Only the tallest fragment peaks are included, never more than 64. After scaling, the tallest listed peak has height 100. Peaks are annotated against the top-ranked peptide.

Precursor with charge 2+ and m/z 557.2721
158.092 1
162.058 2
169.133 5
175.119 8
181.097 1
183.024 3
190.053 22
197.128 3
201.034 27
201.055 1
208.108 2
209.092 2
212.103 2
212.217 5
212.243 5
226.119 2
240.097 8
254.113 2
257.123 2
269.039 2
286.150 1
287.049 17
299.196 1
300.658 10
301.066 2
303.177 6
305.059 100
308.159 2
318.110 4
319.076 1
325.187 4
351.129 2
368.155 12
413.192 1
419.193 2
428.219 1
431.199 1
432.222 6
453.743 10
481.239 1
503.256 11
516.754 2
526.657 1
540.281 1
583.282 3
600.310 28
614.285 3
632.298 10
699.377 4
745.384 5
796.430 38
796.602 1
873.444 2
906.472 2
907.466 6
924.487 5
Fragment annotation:
158.092	y1-NH3
162.058	a1
175.119	y1
190.053	b1
226.119	internal PAG
254.113	b2-CH4SO
286.150	y2-H2O
300.658	y6^2+
318.110	b2
325.187	internal QPV
432.222	y4
453.743	y9-H2O^2+
503.256	y5
583.282	y6-NH3
600.310	y6
699.377	y7
796.430	y8
906.472	y9-H2O
907.466	y9-NH3
924.487	y9
Call: [Acetyl]-M[Oxidation]QPVPAGAER
How sure: firm, 99%
Mods: acetylation on the N-terminus and oxidation on M1
Molecular formula: C46H76N14O16S
Calculated monoisotopic mass: 1112.5284 Da
Share of listed intensity explained: 41%
Bonds covered: 7 of 9
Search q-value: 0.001
Precursor neutral mass: 1112.530 Da
Residues the ladder does not order: G7-E9

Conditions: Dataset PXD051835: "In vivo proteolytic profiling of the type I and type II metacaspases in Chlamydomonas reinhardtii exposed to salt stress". The sample analysed here came from Chlamydomonas reinhardtii. Conditions of this sample: material: cells; extract: N-terminal peptides enriched by strong cation exchange; mix: wild type (light label) and metacaspase mutant (heavy label). Protease: trypsin. Instrument and fragmentation method: Q Exactive HF, HCD.